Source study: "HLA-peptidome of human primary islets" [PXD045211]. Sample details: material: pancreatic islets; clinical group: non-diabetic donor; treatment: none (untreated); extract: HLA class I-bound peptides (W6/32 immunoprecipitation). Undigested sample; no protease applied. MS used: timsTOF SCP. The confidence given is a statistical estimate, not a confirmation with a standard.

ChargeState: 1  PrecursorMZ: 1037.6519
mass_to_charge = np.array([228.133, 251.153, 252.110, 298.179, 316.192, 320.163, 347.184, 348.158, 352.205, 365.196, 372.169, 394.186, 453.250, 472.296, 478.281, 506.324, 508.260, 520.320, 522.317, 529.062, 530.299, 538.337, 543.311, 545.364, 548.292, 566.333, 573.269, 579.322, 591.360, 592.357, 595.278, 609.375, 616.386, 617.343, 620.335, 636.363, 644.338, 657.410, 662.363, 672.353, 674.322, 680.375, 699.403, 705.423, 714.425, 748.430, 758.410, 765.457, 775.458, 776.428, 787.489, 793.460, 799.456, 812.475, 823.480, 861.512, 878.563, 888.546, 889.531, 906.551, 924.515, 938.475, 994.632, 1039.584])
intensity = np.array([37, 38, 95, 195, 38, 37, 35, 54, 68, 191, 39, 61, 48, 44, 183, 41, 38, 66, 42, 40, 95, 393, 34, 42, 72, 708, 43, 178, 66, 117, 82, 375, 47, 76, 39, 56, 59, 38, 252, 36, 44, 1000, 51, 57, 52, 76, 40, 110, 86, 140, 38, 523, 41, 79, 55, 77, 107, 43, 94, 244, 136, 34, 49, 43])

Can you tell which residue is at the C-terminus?
L/I = leucine or isoleucine.

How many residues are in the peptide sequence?
9 residues long.

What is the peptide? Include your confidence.
ITTLHNLLL
Chance of being right: 0.99

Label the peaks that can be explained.
228.133 is internal-NL, 251.153 is internal-LH, 252.110 is internal-HN, 316.192 is b3, 352.205 is internal-TLH, 365.196 is internal-LHN, 453.250 is internal-TTLH, 472.296 is y4, 478.281 is internal-LHNL, 538.337 is a5, 566.333 is b5, 592.357 is y5-NH3, 609.375 is y5, 662.363 is b6-H2O, 680.375 is b6, 705.423 is y6-NH3, 765.457 is a7, 775.458 is b7-H2O, 776.428 is b7-NH3, 793.460 is b7, 823.480 is y7, 888.546 is b8-H2O, 889.531 is b8-NH3, 906.551 is b8, 924.515 is y8